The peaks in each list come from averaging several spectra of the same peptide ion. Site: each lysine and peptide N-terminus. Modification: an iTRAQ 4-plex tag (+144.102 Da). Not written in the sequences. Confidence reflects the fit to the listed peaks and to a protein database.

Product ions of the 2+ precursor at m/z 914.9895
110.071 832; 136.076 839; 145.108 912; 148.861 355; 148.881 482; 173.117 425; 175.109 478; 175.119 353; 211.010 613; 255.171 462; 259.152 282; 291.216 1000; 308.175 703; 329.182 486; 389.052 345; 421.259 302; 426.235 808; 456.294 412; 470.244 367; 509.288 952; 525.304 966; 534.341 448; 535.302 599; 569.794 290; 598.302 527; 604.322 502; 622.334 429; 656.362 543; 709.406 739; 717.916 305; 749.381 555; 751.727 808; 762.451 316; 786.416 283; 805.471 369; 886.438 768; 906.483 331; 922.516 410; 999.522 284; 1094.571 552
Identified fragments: 291.216 (y1), 509.288 (y3), 709.406 (y5), 922.516 (y7), 1094.571 (y9), 604.322 (y10^2+), 308.175 (b1), 421.259 (b2), 535.302 (b3), 622.334 (b4), 906.483 (p-NH3^2+), 136.076 (imm Y), 145.108 (tag ion)
Top hit: YLNSIGDNVSISMK
ID confidence: near certain, 99%
Alternatives: -
Theoretical neutral mass: 1827.9644 Da | Matched intensity: 39% | Source protein: Proliferating cell nuclear antigen 2 (PCNA2, Q7KQJ9) | Taxon: Plasmodium falciparum | Residues the ladder does not order: G6-D7, N8-V9, S10-I11, S12-M13

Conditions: Sample: Plasmodium falciparum. Fragmentation was done with HCD.